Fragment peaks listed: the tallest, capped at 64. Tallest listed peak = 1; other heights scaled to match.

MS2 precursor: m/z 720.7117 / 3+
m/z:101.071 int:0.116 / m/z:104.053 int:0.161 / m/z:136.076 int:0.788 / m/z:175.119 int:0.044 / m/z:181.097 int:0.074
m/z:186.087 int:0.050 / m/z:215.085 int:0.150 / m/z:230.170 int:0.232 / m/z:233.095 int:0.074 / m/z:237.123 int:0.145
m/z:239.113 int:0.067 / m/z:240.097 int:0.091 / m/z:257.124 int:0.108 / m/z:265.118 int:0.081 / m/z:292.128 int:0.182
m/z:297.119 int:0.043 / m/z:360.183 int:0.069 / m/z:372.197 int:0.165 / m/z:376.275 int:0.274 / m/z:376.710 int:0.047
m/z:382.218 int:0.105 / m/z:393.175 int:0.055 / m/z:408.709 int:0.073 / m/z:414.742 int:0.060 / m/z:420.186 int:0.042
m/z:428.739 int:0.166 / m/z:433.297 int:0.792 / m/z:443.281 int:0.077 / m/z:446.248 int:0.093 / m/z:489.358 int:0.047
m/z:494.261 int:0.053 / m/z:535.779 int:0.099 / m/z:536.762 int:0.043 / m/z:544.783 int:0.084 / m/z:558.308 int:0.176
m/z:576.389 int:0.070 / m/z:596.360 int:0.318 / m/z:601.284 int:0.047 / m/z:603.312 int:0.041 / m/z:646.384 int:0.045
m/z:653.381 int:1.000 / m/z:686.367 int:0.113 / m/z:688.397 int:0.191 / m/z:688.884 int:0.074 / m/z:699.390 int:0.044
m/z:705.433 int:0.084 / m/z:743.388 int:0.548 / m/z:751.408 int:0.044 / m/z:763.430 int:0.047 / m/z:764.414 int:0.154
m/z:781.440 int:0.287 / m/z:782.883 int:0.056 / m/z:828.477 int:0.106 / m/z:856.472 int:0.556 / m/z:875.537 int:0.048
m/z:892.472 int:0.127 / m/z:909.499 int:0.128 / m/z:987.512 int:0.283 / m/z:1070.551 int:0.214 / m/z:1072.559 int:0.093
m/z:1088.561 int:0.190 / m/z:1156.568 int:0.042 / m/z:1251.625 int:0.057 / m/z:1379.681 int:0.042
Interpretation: (+229.16)-NVDQGIMTYQQGYGK(+229.16) [near certain]
Formula: C89[13C]8H152N22[15N]2O29S; Precursor mass error: +2.1 ppm; Bonds covered: 13 of 14; Protein's organism: Oceanidesulfovibrio marinus; Measured neutral mass: 2159.113 Da
Peak annotations: {"imm Q": 101.071, "imm M": 104.053, "imm Y": 136.076, "internal-QG": 186.087, "internal-MT-H2O": 215.085, "intact tag": 230.170, "internal-MT": 233.095, "internal-TY-CO": 237.123, "internal-QQ": 257.124, "internal-TY": 265.118, "internal-YQ": 292.128, "y1": 376.275, "internal-TYQ": 393.175, "internal-YQQ": 420.186, "y2": 433.297, "b2": 443.281, "b3": 558.308, "y3": 596.360, "y4": 653.381, "b4": 686.367, "b5": 743.388, "y5-NH3": 764.414, "y5": 781.440, "a6": 828.477, "b6": 856.472, "y6-NH3": 892.472, "y6": 909.499, "b7": 987.512, "b8-H2O": 1070.551, "y7": 1072.559, "b8": 1088.561, "b9": 1251.625, "b10": 1379.681}

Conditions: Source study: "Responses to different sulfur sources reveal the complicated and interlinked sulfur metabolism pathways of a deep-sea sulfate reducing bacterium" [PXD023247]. The biological material was derived from Oceanidesulfovibrio marinus. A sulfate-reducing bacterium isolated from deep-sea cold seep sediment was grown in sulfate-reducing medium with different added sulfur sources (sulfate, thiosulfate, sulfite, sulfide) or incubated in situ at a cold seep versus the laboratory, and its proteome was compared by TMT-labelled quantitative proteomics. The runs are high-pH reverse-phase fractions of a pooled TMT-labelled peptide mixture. Recorded for this sample: run type: fraction series; strain: CS1; material: cells. Cleavage enzyme: trypsin. Instrument: Q Exactive Plus; fragmentation: HCD.